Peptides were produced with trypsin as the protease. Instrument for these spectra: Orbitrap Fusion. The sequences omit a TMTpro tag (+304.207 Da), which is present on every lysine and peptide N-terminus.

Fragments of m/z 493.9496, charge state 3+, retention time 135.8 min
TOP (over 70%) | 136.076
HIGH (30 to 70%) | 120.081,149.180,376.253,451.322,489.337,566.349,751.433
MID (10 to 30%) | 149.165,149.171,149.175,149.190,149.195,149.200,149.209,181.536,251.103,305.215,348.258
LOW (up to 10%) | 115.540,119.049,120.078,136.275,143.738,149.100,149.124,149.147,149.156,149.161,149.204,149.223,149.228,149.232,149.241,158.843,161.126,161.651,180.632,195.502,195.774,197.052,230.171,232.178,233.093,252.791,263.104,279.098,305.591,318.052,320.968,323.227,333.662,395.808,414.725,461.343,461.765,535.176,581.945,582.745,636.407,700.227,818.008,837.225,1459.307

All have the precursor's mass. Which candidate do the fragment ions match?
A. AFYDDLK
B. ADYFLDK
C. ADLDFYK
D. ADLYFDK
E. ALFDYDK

E
The counts of b and y ions that match are 2 for A, 3 for B, 2 for C, 3 for D and 6 for E.

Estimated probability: 98%
Fragment assignments: 451.322 is y1; 566.349 is y2; 376.253 is b1; 489.337 is b2; 636.407 is b3; 751.433 is b4; 348.258 is a1; 461.343 is a2; 251.103 is internal-DY-CO; 263.104 is internal-FD; 279.098 is internal-DY; 120.081 is imm. F; 136.076 is imm. Y; 305.215 is cleaved tag